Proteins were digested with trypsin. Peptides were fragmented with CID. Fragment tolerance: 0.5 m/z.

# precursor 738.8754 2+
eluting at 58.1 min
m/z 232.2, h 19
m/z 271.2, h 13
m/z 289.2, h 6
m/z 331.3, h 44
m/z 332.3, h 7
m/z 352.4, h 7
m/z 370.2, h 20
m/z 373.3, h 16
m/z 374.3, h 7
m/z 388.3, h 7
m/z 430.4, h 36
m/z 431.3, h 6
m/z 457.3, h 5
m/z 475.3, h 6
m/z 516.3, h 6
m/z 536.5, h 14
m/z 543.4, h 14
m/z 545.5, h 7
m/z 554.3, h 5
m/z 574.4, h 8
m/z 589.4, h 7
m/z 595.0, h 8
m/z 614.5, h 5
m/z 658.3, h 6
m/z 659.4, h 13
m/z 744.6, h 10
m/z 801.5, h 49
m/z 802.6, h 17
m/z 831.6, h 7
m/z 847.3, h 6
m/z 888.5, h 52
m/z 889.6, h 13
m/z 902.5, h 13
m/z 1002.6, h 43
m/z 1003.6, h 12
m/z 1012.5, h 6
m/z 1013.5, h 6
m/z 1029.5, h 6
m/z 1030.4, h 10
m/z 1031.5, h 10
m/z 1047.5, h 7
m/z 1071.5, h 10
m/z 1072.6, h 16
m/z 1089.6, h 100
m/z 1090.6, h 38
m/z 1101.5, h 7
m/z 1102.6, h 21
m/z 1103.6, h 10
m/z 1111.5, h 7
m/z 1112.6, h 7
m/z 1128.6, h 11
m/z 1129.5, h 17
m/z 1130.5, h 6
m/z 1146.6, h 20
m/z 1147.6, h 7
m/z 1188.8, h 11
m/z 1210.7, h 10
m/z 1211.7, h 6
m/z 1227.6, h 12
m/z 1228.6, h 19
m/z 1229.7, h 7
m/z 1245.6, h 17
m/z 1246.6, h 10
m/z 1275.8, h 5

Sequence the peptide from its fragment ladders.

The precursor appears at m/z 738.8754 with charge 2+; its neutral mass is 1475.736 Da.

The y ladder begins at 19.018 (water plus a proton) and is read from the C-terminus:
y2 232.2: +213.2 = a mass that would fit G + R, or N + V
y3 331.3: +99.1 = V
y4 430.4: +99.1 = V
y5 543.4: +113.0 = L/I
y7 744.6: +201.2 = a mass that would fit N + S
y8 801.5: +56.9 = G
y9 888.5: +87.0 = S
y10 1002.6: +114.1 = N
y11 1089.6: +87.0 = S
y12 1188.8: +99.2 = V
y13 1275.8: +87.0 = S
Gap from the last y ion to MH+: 200.9 = a mass that would fit N + S

Take a proton (1.007) as the start and read the b series from the N-terminus:
b ion 289.2: +288.2 = a mass that would fit C(+57.02) + K/Q
b ion 388.3: +99.1 = V
b ion 475.3: +87.0 = S
b ion 589.4: +114.1 = N
b ion 847.3: +257.9 = maybe E + E
b ion 1047.5: +200.2 = a mass that would fit A + E, or L/I + S, or T + V
b ion 1146.6: +99.1 = V
b ion 1245.6: +99.0 = V
Beyond the last b ion, up to the whole peptide (MH+, less water): 213.1 = a mass that would fit G + R, or N + V

Joining the ladders at b 847.3 and y 744.6: 114.1 = N
Joining the ladders at b 847.3 and y 543.4: 87.1 = S

Partial sequence: {200.9}SVSNSGNSLVV{213.2}. Any L could be I.

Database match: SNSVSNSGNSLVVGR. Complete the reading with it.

SN weighs 201.075, for the gap of 200.9.
GR weighs 213.123, for the gap of 213.2.
Calculated mass 1475.733 Da; observed 1475.736 Da.

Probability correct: 0.99
Peak annotations: 232.2 is y2 | 331.3 is y3 | 430.4 is y4 | 543.4 is y5 | 744.6 is y7 | 801.5 is y8 | 888.5 is y9 | 1002.6 is y10 | 1089.6 is y11 | 545.5 is y11++ | 1188.8 is y12 | 595.0 is y12++ | 1275.8 is y13 | 289.2 is b3 | 388.3 is b4 | 475.3 is b5 | 589.4 is b6 | 847.3 is b9 | 1047.5 is b11 | 1146.6 is b12 | 1245.6 is b13 | 1071.5 is y11-H2O | 1072.6 is y11-NH3 | 536.5 is y11-H2O++ | 271.2 is b3-H2O | 370.2 is b4-H2O | 457.3 is b5-H2O | 658.3 is b7-H2O | 659.4 is b7-NH3 | 1029.5 is b11-H2O | 1030.4 is b11-NH3 | 1128.6 is b12-H2O | 1129.5 is b12-NH3 | 1227.6 is b13-H2O | 1228.6 is b13-NH3 | 431.3 is y4 13C | 802.6 is y8 13C | 889.6 is y9 13C | 1003.6 is y10 13C | 1090.6 is y11 13C | 1130.5 is b12-NH3 13C | 1147.6 is b12 13C | 1229.7 is b13-NH3 13C | 1246.6 is b13 13C